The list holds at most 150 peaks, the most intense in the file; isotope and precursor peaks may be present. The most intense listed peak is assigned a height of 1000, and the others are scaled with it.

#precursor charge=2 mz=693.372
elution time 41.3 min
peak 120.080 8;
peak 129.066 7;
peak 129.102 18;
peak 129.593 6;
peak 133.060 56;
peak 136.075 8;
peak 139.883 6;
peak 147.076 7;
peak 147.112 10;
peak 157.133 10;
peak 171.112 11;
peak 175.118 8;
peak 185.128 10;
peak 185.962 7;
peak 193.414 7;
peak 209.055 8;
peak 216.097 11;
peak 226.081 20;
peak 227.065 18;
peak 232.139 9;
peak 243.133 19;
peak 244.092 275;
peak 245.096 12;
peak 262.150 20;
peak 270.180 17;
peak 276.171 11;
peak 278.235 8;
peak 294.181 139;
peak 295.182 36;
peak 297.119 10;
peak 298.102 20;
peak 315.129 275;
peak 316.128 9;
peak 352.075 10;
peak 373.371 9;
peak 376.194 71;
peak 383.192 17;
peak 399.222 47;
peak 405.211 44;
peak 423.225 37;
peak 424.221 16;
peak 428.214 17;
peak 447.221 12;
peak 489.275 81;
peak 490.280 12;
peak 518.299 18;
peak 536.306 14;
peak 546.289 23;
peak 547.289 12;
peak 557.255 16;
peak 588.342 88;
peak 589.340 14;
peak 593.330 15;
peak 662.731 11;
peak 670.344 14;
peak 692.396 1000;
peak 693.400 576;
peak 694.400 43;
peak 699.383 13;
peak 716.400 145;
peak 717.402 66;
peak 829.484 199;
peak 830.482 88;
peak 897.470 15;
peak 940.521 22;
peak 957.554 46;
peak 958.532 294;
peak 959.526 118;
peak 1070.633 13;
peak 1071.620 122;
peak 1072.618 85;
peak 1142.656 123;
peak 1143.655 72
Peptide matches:
- DQALQ(+0.98)LQVLNSR, high, 99%
Mods: deamidation on Q5; Matched intensity: 51%; Cleavages seen: 10 of 11; Protein match: Multimerin-1 (MMRN1, Q13201); Protein positions: 891-902; Neutral mass: 1384.729 Da; Order taken from the database: D1-Q2
Fragment ions: 175.118 is y1 | 262.150 is y2 | 376.194 is y3 | 489.275 is y4 | 588.342 is y5 | 716.400 is y6 | 829.484 is y7 | 958.532 is y8 | 1071.620 is y9 | 536.306 is y9(2+) | 1142.656 is y10 | 244.092 is b2 | 315.129 is b3 | 428.214 is b4 | 557.255 is b5 | 670.344 is b6 | 897.470 is b8 | 699.383 is y6-NH3 | 940.521 is y8-H2O | 226.081 is b2-H2O | 227.065 is b2-NH3 | 297.119 is b3-H2O | 298.102 is b3-NH3 | 216.097 is a2 | 157.133 is AL-CO internal | 185.128 is AL internal | 243.133 is LQ(+0.98) internal | 245.096 is b2 isotope | 490.280 is y4 isotope | 589.340 is y5 isotope | 717.402 is y6 isotope | 830.482 is y7 isotope | 959.526 is y8 isotope | 1072.618 is y9 isotope | 1143.655 is y10 isotope

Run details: The sample is from Homo sapiens. The digest was prepared with trypsin. The technique used to fragment the peptides was HCD.